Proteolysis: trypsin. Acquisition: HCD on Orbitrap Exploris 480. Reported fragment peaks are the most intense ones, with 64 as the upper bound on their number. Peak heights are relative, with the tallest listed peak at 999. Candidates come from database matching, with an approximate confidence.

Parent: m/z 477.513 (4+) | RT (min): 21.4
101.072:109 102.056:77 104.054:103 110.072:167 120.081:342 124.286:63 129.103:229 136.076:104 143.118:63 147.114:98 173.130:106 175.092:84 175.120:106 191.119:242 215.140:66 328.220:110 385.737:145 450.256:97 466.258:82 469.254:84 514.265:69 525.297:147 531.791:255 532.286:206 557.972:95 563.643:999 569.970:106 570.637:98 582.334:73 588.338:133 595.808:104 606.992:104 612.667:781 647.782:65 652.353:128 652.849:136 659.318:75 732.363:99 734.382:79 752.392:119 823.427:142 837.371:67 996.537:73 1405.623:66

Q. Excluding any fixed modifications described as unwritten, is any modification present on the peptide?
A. Nope.

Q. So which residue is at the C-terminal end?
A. Arginine (R).

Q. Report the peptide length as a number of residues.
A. Number of residues: 15.

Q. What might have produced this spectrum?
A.
1) AFDRLEIYEDRVKPR | secure

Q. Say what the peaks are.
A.
y_13(3+): 563.643
y_14(3+): 612.667
F immonium: 120.081
y_8(2+): 531.791
a_2: 191.119
y_12(3+): 525.297
y_6(2+): 385.737
y_10(2+): 652.849
y_9(2+): 588.338
y_5(2+): 328.220
y_1: 175.120
Y immonium: 136.076
b_6: 732.363
y_7(2+): 450.256
E immonium: 102.056
DRLE internal: 514.265